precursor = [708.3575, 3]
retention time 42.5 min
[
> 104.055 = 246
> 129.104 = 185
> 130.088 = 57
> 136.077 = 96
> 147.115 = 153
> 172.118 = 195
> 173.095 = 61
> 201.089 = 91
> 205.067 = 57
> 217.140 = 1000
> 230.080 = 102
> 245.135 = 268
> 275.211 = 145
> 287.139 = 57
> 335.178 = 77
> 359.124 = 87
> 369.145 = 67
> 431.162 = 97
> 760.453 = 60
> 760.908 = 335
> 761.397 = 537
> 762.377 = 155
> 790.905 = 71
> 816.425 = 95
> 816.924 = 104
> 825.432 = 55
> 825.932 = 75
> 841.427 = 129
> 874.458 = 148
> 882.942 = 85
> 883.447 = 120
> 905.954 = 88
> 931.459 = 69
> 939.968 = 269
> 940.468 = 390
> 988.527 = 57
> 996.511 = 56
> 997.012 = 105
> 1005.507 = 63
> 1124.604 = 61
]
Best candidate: MLNDEPVEAHILPC(cam)GGDKK 99%
Elemental formula: C90H147N25O30S2 | Calculated monoisotopic mass: 2122.0187 Da | Precursor mass error: +15.0 ppm | Matched intensity: 71% | Bond coverage: 9 of 18 | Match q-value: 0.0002 | Protein match: Aspartate-semialdehyde dehydrogenase (asd, A0AAW9JXM8) | Taxon: Carnobacterium maltaromaticum | Observed mass: 2122.051 Da
Ions assigned: 217.14 -> a2, 940.47 -> y17^2 M+1, 760.91 -> y14^2, 939.97 -> y17^2, 245.14 -> b2, 104.06 -> immonium M, 129.10 -> y1-H2O, 147.12 -> y1, 874.46 -> y8, 275.21 -> y2, 883.45 -> y16^2 M+1, 997.01 -> y18^2 M+1, 816.92 -> y15-NH3^2, 230.08 -> internal ND, 816.43 -> y15-H2O^2, 201.09 -> internal EA, 359.12 -> internal NDE, 882.94 -> y16^2, 825.93 -> y15^2 M+1, 931.46 -> y17-NH3^2, 1124.60 -> y10, 173.10 -> internal EA-CO, 130.09 -> y1-NH3, 996.51 -> y18^2, 825.43 -> y15^2

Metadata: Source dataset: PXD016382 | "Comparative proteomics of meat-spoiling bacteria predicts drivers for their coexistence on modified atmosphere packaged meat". Proteins were digested with trypsin. Measured on Q Exactive HF-X (HCD).